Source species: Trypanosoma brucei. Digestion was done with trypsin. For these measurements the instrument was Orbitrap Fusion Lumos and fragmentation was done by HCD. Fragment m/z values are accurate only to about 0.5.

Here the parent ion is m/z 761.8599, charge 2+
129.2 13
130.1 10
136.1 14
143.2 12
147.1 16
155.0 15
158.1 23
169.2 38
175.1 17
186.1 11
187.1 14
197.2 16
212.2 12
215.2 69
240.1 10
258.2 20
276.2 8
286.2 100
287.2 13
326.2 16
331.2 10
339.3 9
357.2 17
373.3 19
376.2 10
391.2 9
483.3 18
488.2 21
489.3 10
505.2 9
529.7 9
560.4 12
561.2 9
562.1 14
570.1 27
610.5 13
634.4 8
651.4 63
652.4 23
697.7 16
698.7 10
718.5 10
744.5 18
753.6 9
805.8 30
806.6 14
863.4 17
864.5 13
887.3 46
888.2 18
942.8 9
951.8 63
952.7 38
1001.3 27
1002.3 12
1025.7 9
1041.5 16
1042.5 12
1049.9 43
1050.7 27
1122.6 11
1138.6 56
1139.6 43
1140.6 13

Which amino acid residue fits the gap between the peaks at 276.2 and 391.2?
The peaks are 115.0 apart, matching aspartate (D) with residue mass 115.0.

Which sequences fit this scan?
- VDAVPGGFEPYDEK - confident, 99%

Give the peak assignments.
129.2 y1-H2O
136.1 imm Y
147.1 y1
187.1 a2
197.2 b2-H2O
215.2 b2
258.2 a3 or y2-H2O
276.2 y2
286.2 b3
357.2 a4
373.3 y3-H2O
391.2 y3
570.1 y10++
634.4 y5-NH3
651.4 y5
652.4 y5 M+1
1041.5 y9
1042.5 y9 M+1
1138.6 y10
1139.6 y10 M+1

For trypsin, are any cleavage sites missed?
Zero.